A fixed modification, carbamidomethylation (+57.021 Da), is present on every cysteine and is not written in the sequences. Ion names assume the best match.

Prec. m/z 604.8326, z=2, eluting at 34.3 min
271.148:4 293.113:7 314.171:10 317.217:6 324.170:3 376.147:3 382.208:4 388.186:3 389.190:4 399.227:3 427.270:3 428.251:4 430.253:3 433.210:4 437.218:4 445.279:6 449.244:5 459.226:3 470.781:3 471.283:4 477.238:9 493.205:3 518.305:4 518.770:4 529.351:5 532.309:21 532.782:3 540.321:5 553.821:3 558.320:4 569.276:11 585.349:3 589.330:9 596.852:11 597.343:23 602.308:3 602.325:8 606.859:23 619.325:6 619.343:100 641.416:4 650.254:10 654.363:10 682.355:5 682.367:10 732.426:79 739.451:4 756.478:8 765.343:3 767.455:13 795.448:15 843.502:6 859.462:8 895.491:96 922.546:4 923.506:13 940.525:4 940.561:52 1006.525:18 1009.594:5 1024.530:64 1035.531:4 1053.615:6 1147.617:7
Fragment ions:
317.22  y3 +GLK
445.28  y4 +Q
532.31  y5 +S
619.34  y6 +S
732.43  y7 +L
895.49  y8 +Y
1024.53  y9 +E
314.17  b3 +ALE
477.24  b4 +Y
427.27  y4-H2O
428.25  y4-NH3
602.31  y6-NH3
1006.53  y9-H2O
459.23  b4-H2O
449.24  a4
293.11  EY internal
Top hit: ALEYLSSQGLK (confident)
Modifications: none
Molecular formula: C54H89N13O18
Theoretical neutral mass: 1207.6449 Da
Precursor mass error: +4.8 ppm
Intensity explained: 55%
Organism: Chryseobacterium nematophagum
Order not fixed by the main ion series: A1-L2, G9-K11

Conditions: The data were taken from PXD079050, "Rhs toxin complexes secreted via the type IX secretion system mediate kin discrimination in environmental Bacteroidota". The sample was taken from Chryseobacterium nematophagum. Conditions of this sample: material: culture supernatant (secreted proteins); genotype: wild type; time: overnight culture; extract: TCA precipitation. The peptides come from proteins digested with trypsin. MS instrument: timsTOF HT.